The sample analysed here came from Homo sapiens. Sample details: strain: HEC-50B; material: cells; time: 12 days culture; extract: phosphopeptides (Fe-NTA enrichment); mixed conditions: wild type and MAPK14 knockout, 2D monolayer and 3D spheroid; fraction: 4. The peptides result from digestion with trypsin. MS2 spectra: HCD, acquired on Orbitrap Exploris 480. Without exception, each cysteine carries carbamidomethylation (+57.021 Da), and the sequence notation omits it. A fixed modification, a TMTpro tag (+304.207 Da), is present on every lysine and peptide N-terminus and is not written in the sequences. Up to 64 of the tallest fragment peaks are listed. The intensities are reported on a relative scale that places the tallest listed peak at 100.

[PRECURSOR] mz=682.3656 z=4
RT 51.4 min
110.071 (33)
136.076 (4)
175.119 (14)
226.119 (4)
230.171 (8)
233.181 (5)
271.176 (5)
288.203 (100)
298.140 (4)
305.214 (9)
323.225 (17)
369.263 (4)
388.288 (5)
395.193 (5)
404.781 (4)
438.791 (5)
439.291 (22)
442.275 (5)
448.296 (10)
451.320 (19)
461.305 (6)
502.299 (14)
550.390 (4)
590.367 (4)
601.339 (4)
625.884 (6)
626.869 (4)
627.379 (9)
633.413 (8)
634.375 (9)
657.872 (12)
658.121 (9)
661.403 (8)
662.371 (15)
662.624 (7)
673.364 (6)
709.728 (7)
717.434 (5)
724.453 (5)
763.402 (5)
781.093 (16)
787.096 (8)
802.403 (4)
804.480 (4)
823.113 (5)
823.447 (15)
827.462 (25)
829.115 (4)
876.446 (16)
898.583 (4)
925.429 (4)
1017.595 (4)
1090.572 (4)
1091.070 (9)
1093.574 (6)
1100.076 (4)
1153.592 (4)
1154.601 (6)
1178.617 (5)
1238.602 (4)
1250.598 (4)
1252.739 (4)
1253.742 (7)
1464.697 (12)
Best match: KAS(+79.97)PEAASTPRDPIDVDLR (fairly high, 90%)
PTMs: phosphorylation on S3
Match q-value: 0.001
Protein's organism: Homo sapiens
Observed mass: 2725.433 Da
Residues whose order the peaks leave open: P4-E5, A6-D12, P13-D15, V16-D17
Fragment ions: 175.119: y1; 271.176: y2-NH3; 288.203: y2; 298.140: internal PEA; 305.214: intact tag; 369.263: b1 2+; 404.781: b2 2+; 439.291: b3-H3PO4 2+; 502.299: y4; 657.872: precursor-H3PO4 4+; 658.121: precursor-H3PO4 4+ 13C; 763.402: y14 2+; 827.462: y7; 876.446: y16 2+; 1178.617: y10-NH3